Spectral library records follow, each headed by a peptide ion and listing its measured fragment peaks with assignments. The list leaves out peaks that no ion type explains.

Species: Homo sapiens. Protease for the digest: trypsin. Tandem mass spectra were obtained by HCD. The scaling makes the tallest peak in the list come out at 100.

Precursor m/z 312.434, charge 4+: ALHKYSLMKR
* {"mz": 110.07, "int": 31} (immonium H)
* {"mz": 136.08, "int": 13} (immonium Y)
* {"mz": 157.13, "int": 25} (a2)
* {"mz": 175.12, "int": 29} (y1)
* {"mz": 185.13, "int": 3} (b2)
* {"mz": 217.63, "int": 5} (y3++)
* {"mz": 223.16, "int": 7} (internal LH-CO)
* {"mz": 251.15, "int": 21} (internal LH)
* {"mz": 266.16, "int": 9} (internal HK)
* {"mz": 274.18, "int": 4} (y4++)
* {"mz": 286.19, "int": 6} (y2-NH3)
* {"mz": 303.22, "int": 41} (y2)
* {"mz": 304.18, "int": 3} (b3-H2O)
* {"mz": 317.69, "int": 10} (y5++)
* {"mz": 354.87, "int": 100} (y8+++)
* {"mz": 392.56, "int": 45} (y9+++)
* {"mz": 399.22, "int": 13} (y6++)
* {"mz": 417.23, "int": 4} (y3-NH3)
* {"mz": 434.26, "int": 55} (y3)
* {"mz": 454.26, "int": 3} (y7-H2O++)
* {"mz": 454.76, "int": 8} (y7-NH3++)
* {"mz": 463.27, "int": 29} (y7++)
* {"mz": 531.80, "int": 27} (y8++)
* {"mz": 547.34, "int": 13} (y4)
* {"mz": 634.37, "int": 22} (y5)
* {"mz": 797.44, "int": 29} (y6)
* {"mz": 925.53, "int": 4} (y7)
Confidence: 99%

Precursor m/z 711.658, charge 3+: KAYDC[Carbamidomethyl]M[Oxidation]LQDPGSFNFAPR
* {"mz": 120.08, "int": 17} (immonium F)
* {"mz": 272.17, "int": 10} (y2)
* {"mz": 343.21, "int": 25} (y3)
* {"mz": 363.21, "int": 10} (b3)
* {"mz": 393.15, "int": 9} (b6++)
* {"mz": 478.24, "int": 8} (b4)
* {"mz": 490.28, "int": 17} (y4)
* {"mz": 496.75, "int": 44} (y9++)
* {"mz": 604.33, "int": 20} (y5)
* {"mz": 751.41, "int": 17} (y6)
* {"mz": 785.29, "int": 47} (b6)
* {"mz": 838.44, "int": 21} (y7)
* {"mz": 895.46, "int": 26} (y8)
* {"mz": 896.47, "int": 26} (y8 isotope)
* {"mz": 898.40, "int": 29} (b7)
* {"mz": 992.49, "int": 100} (y9)
* {"mz": 1026.46, "int": 16} (b8)
Confidence: 99%